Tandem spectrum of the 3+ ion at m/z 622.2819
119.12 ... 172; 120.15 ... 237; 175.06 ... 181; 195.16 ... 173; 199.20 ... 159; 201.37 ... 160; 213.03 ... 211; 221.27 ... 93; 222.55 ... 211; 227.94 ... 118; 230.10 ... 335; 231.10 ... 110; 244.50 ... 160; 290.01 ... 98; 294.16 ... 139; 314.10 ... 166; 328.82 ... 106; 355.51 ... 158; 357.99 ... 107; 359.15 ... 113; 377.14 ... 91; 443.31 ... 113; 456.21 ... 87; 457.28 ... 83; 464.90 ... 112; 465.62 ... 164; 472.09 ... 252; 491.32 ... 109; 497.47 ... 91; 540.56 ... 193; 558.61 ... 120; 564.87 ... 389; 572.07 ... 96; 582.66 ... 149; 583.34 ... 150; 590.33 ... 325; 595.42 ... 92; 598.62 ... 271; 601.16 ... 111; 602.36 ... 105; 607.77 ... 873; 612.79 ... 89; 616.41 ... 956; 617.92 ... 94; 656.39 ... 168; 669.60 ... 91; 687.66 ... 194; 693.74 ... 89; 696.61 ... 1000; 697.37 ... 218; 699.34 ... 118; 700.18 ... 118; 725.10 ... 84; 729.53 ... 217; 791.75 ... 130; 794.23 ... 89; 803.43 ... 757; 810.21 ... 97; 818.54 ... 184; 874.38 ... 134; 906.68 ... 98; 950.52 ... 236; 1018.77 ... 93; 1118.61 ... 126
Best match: TQEDPDTQFFHAC(+57.02)LR
Confidence: 99%
Modifications: carbamidomethylation on C13
Formula: C80H117N23O27S
Theoretical neutral mass: 1863.8210 Da
Precursor error: +1.5 ppm
Intensity explained: 38%
Bonds covered: 8 of 14
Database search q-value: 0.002
Neutral mass: 1863.824 Da
Order taken from the database: T1-Q2, P5-D6, T7-Q8, H11-L14
Fragment ions:
mz,ion
120.15,imm F
175.06,y(1)
230.10,b(2)
328.82,y(5)^2
359.15,b(3)
456.21,b(4)-H2O
464.90,y(11)^3
590.33,y(9)^2
616.41,precursor-H2O^3
656.39,y(5)
696.61,y(11)^2
803.43,y(6)
818.54,y(13)^2
950.52,y(7)

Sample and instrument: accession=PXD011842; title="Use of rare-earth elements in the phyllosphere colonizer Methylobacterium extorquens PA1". The material is from Methylorubrum extorquens PA1. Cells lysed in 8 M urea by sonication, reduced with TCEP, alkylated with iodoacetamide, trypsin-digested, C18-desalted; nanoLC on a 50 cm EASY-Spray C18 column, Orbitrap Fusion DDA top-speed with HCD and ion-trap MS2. Conditions of this sample: strain: PA1; material: bacterial cells. Peptides were produced with trypsin as the protease. The measurements used Orbitrap Fusion as the mass spectrometer and HCD for fragmentation. Fragment m/z values are accurate only to about 0.5.